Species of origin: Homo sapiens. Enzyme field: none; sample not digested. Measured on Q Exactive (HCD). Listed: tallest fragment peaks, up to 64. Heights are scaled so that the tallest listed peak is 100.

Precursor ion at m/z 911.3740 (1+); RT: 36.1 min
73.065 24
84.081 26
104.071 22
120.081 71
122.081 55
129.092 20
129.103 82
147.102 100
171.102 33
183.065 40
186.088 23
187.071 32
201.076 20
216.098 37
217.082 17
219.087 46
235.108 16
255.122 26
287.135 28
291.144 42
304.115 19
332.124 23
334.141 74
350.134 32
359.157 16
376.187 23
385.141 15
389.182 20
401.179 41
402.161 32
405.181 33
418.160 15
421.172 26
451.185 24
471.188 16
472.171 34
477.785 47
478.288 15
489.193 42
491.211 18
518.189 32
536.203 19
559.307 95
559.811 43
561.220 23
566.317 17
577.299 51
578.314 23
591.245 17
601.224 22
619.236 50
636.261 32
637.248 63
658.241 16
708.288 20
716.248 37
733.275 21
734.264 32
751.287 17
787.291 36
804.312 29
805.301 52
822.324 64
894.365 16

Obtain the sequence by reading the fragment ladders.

Precursor m/z 911.3740 at 1+ works out to 910.367 Da neutral mass.

From the N-terminus, the b series, with one proton (1.007) as its origin:
b? 187.071: +186.064 = a gap that fits W, or A + D, or E + G (order open)
b? 334.141: +147.070 = F
b? 421.172: +87.031 = S
b? 536.203: +115.031 = D
b? 637.248: +101.045 = T
b? 751.287: +114.039 = N
b? 822.324: +71.037 = A
From the last b ion up to MH+ less water: 71.04 = A

Putting the steps together: [gap 186.064]FSDTNAA. This is not a full sequence.

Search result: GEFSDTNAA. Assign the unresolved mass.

The gap of 186.064 is GE, calculated 186.064.
Whole peptide: calculated 910.367 Da, measured 910.367.

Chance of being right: 99%
What each peak is: 120.081 = imm(F); 187.071 = b2; 287.135 = int TNA; 304.115 = int SDT; 332.124 = int FSD-H2O; 334.141 = b3; 350.134 = int FSD; 359.157 = y4-NH3; 376.187 = y4; 402.161 = int DTNA; 418.160 = int SDTN; 421.172 = b4; 451.185 = int FSDT; 491.211 = y5; 518.189 = b5-H2O; 536.203 = b5; 561.220 = y6-NH3; 619.236 = b6-H2O; 637.248 = b6; 708.288 = y7-NH3; 733.275 = b7-H2O; 734.264 = b7-NH3; 751.287 = b7; 804.312 = b8-H2O; 805.301 = b8-NH3; 822.324 = b8